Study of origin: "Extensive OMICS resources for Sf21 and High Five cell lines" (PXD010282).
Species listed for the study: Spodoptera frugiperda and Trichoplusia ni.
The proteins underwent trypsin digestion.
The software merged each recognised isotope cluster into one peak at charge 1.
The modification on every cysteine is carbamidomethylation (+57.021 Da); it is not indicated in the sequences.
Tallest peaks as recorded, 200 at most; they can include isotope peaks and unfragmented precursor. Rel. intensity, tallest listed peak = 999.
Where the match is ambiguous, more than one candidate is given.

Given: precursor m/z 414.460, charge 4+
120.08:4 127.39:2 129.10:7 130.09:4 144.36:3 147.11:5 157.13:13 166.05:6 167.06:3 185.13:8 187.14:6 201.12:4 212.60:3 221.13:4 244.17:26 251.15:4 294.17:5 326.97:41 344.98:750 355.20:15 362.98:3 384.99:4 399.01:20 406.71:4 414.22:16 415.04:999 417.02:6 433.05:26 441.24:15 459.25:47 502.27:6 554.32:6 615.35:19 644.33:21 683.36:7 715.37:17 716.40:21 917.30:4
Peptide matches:
#1 RHFLEENNELEPK | 60%
#2 other | 40%
Peak annotations: 147.11 y1, 244.17 y2, 294.17 b2, 441.24 b3, 554.32 b4, 683.36 b5, 129.10 y1-18, 130.09 y1-17, 355.20 y3-18, 120.08 imm. F